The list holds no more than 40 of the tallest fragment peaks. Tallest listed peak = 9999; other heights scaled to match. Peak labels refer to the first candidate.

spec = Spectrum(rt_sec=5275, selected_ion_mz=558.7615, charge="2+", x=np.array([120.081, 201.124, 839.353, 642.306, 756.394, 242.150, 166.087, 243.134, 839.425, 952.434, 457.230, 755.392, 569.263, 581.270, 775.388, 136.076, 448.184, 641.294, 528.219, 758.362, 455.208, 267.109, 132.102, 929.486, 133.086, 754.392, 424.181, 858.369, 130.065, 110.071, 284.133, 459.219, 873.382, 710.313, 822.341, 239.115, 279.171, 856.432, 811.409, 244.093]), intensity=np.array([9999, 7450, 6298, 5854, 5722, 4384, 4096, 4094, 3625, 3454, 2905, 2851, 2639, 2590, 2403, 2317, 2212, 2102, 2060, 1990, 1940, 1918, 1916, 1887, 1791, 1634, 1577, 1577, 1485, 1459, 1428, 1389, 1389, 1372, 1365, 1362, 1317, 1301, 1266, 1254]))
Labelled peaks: 839.353 b7-H2O; 242.150 y2-H2O; 243.134 y2-NH3; 775.388 y6; 641.294 b5; 758.362 y6-NH3; 455.208 b4; 132.102 y1; 110.071 imm H; 239.115 b2
ID: THCLWTDQL (prob. 99%)
Modifications: none
Elemental formula: C49H73N13O15S
Monoisotopic mass: 1115.5070 Da
Mass error: +1.3 ppm
Share of listed intensity explained: 25%
Bonds covered: 5 of 8
Protein: Metalloproteinase inhibitor 1 (TIMP1, P01033)
Position in protein: 166-174
Species: Homo sapiens
Residues whose order the peaks leave open: T1-H2, T6-Q8

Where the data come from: Organism(s): Homo sapiens. Conditions of this sample: material: primary tumor tissue (colon); clinical group: colorectal adenocarcinoma; extract: HLA class I peptides (W6/32 immunoprecipitation). The analysis was done without digesting the sample with a protease. Mass spectrometer used: Orbitrap Ascend.